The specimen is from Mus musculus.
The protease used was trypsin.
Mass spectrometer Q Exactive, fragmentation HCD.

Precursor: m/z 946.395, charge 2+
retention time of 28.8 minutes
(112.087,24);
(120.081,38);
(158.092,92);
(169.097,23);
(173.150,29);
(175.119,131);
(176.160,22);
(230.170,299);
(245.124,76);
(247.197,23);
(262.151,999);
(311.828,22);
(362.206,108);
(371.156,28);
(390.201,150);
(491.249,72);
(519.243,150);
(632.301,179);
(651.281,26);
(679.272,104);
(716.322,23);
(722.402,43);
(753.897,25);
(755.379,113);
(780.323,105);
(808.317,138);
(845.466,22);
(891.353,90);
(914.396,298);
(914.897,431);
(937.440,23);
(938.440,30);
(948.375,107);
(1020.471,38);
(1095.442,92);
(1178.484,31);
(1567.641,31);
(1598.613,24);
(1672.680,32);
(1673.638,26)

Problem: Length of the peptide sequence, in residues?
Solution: A total of 14 residues.

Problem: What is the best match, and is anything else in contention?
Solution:
1. [TMT6plex]-C[Carbamidomethyl]EC[Carbamidomethyl]EM[Oxidation]GFTPASDSR | secure

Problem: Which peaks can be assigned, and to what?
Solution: 262.15: y2 | 914.90: parent-64(2+) iso1 | 230.17: cleaved tag | 914.40: parent-64(2+) | 632.30: y6 | 390.20: b1 | 519.24: b2 | 808.32: b4 | 175.12: y1 | 362.21: a1 | 948.38: b6-64 | 780.32: a4 | 679.27: b3 | 1095.44: b7-64 | 158.09: y1-17 | 891.35: b5-64 | 245.12: y2-17 | 491.25: a2 | 120.08: imm(F) | 1020.47: y10-64 | 371.16: PASD internal | 651.28: a3 | 112.09: imm(R-17) | 716.32: y7-17 | 937.44: y9 | 169.10: PA internal